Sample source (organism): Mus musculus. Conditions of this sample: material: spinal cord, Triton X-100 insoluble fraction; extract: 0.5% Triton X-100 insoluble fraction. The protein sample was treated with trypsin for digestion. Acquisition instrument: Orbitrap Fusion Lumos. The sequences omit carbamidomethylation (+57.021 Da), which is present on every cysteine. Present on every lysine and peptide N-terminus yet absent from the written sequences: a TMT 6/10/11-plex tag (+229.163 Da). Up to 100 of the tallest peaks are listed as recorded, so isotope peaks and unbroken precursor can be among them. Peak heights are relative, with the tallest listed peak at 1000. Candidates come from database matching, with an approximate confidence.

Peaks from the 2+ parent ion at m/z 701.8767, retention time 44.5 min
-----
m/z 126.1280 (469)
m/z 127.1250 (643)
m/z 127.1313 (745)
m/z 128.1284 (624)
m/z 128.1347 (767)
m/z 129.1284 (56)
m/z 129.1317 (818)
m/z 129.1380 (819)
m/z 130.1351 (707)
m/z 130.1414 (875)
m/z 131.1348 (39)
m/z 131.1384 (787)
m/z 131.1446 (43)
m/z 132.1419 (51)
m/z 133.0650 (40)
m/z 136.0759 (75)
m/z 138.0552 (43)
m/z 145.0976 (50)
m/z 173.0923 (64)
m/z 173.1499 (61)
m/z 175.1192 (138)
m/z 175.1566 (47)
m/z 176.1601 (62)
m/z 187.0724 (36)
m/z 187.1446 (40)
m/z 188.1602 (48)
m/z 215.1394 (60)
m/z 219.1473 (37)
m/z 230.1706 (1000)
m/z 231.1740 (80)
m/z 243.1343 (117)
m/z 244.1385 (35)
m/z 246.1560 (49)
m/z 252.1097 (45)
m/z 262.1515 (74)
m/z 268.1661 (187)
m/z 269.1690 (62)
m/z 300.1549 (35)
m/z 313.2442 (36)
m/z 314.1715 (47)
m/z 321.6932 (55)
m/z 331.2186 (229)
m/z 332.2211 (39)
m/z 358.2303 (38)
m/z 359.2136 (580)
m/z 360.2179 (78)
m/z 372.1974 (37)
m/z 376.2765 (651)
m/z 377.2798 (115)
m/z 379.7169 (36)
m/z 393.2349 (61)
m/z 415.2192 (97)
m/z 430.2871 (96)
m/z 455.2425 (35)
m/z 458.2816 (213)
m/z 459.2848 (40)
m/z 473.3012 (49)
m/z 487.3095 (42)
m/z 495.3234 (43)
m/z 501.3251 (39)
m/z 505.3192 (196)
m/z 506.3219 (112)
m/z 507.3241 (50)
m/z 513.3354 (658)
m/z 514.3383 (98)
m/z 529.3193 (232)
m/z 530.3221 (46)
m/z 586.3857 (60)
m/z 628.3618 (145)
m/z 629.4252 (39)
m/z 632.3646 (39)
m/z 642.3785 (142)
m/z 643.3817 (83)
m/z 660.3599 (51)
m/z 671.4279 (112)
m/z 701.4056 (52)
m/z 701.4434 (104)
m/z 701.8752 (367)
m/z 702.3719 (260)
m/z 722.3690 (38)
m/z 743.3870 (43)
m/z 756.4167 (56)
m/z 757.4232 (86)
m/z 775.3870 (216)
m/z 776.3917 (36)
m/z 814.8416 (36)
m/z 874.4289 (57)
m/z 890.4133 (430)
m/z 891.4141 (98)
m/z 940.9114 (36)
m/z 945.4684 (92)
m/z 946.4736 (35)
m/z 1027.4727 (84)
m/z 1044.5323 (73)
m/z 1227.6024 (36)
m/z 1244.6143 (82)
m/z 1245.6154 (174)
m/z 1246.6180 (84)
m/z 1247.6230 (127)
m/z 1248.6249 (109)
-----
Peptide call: EVAMDDHK (confidence 99%)
Modified residues: only the fixed ones; Chemical formula: C54[13C]8H101N13[15N]2O19S; Calculated monoisotopic mass: 1401.7328 Da; Error: +4.3 ppm; Share of listed intensity explained: 79%; Protein match: Sodium/potassium-transporting ATPase subunit alpha-2 (Atp1a2, Q6PIE5); Protein positions: 36-43; Taxon: Mus musculus; Observed mass: 1401.739 Da
Peaks accounted for: 126.1280 is tag reporter, 127.1250 is tag reporter, 127.1313 is tag reporter, 128.1284 is tag reporter, 128.1347 is tag reporter, 129.1284 is tag reporter, 129.1317 is tag reporter, 129.1380 is tag reporter, 130.1351 is tag reporter, 130.1414 is tag reporter, 131.1348 is tag reporter, 131.1384 is tag reporter, 131.1446 is tag reporter, 132.1419 is tag reporter M+1, 230.1706 is tag ion, 231.1740 is tag ion M+1, 331.2186 is a1, 332.2211 is a1 M+1, 359.2136 is b1, 360.2179 is b1 M+1, 372.1974 is y4^2, 376.2765 is y1, 377.2798 is y1 M+1, 430.2871 is a2, 458.2816 is b2, 459.2848 is b2 M+1, 495.3234 is y2-H2O, 501.3251 is a3, 513.3354 is y2, 514.3383 is y2 M+1, 529.3193 is b3, 530.3221 is b3 M+1, 628.3618 is y3, 632.3646 is a4, 660.3599 is b4, 701.8752 is parent^2, 702.3719 is parent^2 M+1, 743.3870 is y4, 775.3870 is b5, 776.3917 is b5 M+1, 874.4289 is y5, 890.4133 is b6, 891.4141 is b6 M+1, 945.4684 is y6, 946.4736 is y6 M+1, 1027.4727 is b7, 1044.5323 is y7